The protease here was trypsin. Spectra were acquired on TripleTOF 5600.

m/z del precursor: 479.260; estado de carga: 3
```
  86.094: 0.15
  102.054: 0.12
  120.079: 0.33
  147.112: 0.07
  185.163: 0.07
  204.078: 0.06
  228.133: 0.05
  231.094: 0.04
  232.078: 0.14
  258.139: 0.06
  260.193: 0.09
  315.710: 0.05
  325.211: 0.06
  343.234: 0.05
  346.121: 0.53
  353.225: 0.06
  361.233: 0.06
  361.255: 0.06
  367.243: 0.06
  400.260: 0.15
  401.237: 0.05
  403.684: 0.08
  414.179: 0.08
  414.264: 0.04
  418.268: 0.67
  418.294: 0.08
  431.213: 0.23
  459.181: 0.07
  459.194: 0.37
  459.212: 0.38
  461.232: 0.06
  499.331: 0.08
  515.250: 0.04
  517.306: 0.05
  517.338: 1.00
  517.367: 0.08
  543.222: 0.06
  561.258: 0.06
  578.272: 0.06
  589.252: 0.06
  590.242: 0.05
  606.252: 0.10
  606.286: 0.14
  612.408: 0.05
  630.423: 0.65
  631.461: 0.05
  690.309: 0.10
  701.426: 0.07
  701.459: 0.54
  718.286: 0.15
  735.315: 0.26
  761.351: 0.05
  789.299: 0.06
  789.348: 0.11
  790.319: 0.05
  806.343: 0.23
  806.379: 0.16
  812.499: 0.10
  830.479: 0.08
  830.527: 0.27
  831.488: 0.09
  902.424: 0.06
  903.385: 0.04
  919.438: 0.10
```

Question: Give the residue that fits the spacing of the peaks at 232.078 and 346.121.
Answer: The spacing of 114.043 matches asparagine (N), whose residue mass is 114.043.

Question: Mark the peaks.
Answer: 147.112 [y1] | 260.193 [y2] | 418.268 [y4] | 517.338 [y5] | 630.423 [y6] | 315.710 [y6²⁺] | 701.459 [y7] | 232.078 [b2] | 346.121 [b3] | 459.194 [b4] | 735.315 [b6] | 806.343 [b7] | 919.438 [b8] | 343.234 [y3-H2O] | 400.260 [y4-H2O] | 401.237 [y4-NH3] | 499.331 [y5-H2O] | 612.408 [y6-H2O] | 812.499 [y8-H2O] | 589.252 [b5-NH3] | 718.286 [b6-NH3] | 902.424 [b8-NH3] | 204.078 [a2] | 86.094 [imm(L/I)] | 102.054 [imm(E)] | 120.079 [imm(F)]

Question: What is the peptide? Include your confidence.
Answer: C[Carbamidomethyl]ANLFEALVGTLK (99%)